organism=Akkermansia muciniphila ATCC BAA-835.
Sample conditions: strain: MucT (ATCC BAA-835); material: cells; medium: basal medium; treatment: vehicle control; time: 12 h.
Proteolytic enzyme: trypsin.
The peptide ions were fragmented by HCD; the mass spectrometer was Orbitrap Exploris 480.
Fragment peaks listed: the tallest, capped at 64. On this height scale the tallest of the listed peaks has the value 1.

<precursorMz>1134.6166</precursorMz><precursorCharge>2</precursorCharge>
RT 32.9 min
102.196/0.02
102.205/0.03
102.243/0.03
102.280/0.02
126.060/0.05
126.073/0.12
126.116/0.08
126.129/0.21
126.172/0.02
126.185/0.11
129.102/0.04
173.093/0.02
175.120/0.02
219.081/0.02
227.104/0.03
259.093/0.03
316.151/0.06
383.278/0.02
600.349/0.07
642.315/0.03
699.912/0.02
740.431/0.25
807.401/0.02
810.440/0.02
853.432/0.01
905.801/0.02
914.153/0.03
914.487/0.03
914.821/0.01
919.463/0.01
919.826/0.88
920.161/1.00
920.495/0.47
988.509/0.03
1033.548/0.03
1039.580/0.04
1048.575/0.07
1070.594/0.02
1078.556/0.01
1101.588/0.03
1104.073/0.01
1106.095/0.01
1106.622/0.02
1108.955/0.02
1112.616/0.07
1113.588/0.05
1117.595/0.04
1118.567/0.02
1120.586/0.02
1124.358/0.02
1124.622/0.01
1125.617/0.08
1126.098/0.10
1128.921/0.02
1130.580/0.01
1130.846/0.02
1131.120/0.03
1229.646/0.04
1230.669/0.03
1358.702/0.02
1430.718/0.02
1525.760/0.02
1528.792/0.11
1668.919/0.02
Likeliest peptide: LIRELDVAEQLGTTEGTLRPG
Match confidence: 90%
Mods: none
Chemical formula: C97H166N28O34
Theoretical neutral mass: 2267.2121 Da
Share of listed intensity explained: 18%
Protein match: Peptidase U32 (Amuc_0917, B2UQL4)
Residues: 815-835
Residues the ladder does not order: L1-R3, E4-D6, V7-A8, G12-E15, G16-R19, P20-G21
Interpreted peaks:
173.093,y2
383.278,b3
600.349,y6
740.431,b6
988.509,y10
1039.580,b9
1048.575,b19 2+
1101.588,y11
1125.617,prec-H2O 2+
1126.098,prec-NH3 2+
1229.646,y12
1358.702,y13
1528.792,y15